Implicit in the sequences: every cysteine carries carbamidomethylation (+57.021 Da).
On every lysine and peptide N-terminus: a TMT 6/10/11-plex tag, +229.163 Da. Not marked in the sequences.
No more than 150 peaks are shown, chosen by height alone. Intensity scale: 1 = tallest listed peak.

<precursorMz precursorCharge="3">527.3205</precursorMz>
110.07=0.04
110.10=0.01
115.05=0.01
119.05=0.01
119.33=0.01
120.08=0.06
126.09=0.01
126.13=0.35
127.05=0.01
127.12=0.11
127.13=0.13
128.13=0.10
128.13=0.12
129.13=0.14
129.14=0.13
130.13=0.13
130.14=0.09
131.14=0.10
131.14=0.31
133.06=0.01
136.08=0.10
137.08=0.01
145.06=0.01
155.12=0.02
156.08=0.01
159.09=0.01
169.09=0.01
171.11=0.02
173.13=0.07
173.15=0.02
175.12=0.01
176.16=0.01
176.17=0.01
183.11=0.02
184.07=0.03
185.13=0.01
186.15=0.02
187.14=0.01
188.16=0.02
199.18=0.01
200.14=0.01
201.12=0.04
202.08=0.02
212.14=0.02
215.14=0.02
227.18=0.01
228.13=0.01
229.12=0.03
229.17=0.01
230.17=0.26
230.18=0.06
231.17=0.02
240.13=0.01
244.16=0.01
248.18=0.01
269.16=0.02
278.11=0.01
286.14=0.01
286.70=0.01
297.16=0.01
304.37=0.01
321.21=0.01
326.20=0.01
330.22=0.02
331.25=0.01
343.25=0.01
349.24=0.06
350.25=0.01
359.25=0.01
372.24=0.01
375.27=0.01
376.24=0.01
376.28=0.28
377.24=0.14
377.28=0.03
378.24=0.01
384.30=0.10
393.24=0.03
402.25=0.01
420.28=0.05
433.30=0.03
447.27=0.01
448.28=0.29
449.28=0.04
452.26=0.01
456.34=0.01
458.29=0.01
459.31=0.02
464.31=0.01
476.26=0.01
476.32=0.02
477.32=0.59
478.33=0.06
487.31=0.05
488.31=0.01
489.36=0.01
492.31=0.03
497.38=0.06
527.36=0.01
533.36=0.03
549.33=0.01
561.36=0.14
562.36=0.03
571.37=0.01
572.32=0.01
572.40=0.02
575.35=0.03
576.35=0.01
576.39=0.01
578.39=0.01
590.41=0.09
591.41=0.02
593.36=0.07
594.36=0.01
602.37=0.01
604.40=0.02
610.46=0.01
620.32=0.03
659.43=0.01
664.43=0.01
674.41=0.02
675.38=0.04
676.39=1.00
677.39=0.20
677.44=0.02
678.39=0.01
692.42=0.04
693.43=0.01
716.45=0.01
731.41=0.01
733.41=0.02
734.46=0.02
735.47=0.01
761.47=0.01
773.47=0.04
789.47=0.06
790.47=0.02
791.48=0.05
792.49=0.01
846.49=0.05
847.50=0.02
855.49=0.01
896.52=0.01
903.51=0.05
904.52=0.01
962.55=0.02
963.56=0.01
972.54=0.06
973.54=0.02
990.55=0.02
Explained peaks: 376.28 y1 +K, 477.32 y2 +T, 590.41 y3 +L, 677.44 y4 +S, 734.46 y5 +G, 791.48 y6 +G, 377.24 b1 +F, 448.28 b2 +A, 561.36 b3 +I, 676.39 b4 +D, 789.47 b5 +I, 846.49 b6 +G, 903.51 b7 +G, 990.55 b8 +S, 359.25 y1-17, 459.31 y2-18, 572.40 y3-18, 286.70 y3-18^2, 659.43 y4-18, 330.22 y4-18^2, 716.45 y5-18, 773.47 y6-18, 593.36 y10-18^2, 972.54 b8-18, 349.24 a1, 420.28 a2, 533.36 a3, 761.47 a5, 962.55 a8, 790.47 p^2, 115.05 int GG, 127.05 int GS-18, 145.06 int GS, 171.11 int IG, 173.13 int SL-28, 183.11 int SL-18, 184.07 int GGS-18, 185.13 int AI, 187.14 int LT-28, 201.12 int SL, 202.08 int GGS, 215.14 int LT, 228.13 int IGG, 229.12 int ID, 286.14 int DIG, 120.08 F immonium, 230.17 tag ion, 126.13 reporter, 127.12 reporter, 127.13 reporter, 128.13 reporter, 128.13 reporter, 129.13 reporter, 129.14 reporter, 130.13 reporter, 130.14 reporter, 131.14 reporter, 131.14 reporter, 231.17 tag ion+i, 350.25 a1+i, 377.28 y1+i, 378.24 b1+i, 449.28 b2+i, 478.33 y2+i, 562.36 b3+i, 591.41 y3+i, 677.39 b4+i, 678.39 b4+2i, 735.47 y5+i, 792.49 y6+i, 847.50 b6+i, 904.52 b7+i, 963.56 a8+i, 973.54 b8-18+i
Rank 1: FAIDIGGSLTK
Confidence: 99%
Modified residues: only the fixed ones
Calculated mass: 1578.9387 Da
Intensity explained: 82%
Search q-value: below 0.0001
Residues the ladder does not order: none

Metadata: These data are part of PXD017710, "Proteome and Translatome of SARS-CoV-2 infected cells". Source species: Homo sapiens. The sample: run type: fraction series; material: cells; fraction: 7. Proteolysis was carried out with trypsin. Mass spectrometer Q Exactive HF, fragmentation HCD.